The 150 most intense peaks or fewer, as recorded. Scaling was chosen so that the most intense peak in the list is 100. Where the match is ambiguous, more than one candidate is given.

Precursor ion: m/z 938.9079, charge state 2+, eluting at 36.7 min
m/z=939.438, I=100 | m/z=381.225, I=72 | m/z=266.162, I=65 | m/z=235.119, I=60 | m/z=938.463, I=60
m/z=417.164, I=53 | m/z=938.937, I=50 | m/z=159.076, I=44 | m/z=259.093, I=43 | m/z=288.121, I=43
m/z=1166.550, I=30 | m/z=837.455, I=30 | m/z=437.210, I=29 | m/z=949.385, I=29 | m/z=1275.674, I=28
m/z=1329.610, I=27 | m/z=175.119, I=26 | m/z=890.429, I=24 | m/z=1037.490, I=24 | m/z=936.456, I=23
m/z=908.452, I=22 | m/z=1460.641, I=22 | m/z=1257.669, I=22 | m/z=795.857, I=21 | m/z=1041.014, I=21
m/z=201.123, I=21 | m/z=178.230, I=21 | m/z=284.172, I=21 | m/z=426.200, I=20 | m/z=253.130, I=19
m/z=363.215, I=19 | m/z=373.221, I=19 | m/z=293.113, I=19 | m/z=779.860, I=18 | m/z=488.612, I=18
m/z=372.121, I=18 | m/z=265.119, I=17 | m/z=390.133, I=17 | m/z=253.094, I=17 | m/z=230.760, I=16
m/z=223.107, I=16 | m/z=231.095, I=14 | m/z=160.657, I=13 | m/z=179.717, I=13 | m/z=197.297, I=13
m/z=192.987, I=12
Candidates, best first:
1. SAEEMYEEMMHKPHK (99%)
Modified residues: none
Formula: C79H121N21O26S3
Monoisotopic mass: 1875.7954 Da
Precursor mass error: +3.1 ppm
Matched intensity: 36%
Bond coverage: 9 of 14
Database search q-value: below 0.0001
From protein: Protein piccolo (Pclo, Q9QYX7)
Precursor neutral mass: 1875.801 Da
Ions assigned: 284.172 [y2] | 381.225 [y3] | 908.452 [y7] | 1037.490 [y8] | 1166.550 [y9] | 1329.610 [y10] | 1460.641 [y11] | 159.076 [b2] | 288.121 [b3] | 417.164 [b4] | 266.162 [y2-H2O] | 363.215 [y3-H2O] | 372.121 [int EEM-H2O] | 390.133 [int EEM]

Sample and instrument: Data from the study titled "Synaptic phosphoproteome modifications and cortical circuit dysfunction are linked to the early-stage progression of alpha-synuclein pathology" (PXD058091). The sample was obtained from Mus musculus. Sample conditions: strain: C57; material: sensorimotor cortex homogenate; treatment: alpha-synuclein preformed fibrils; time: 3 months post-injection; extract: phosphopeptide enrichment (PolyMAC). The sample was digested using trypsin. The spectra come from Orbitrap Fusion Lumos, and fragmentation was by HCD.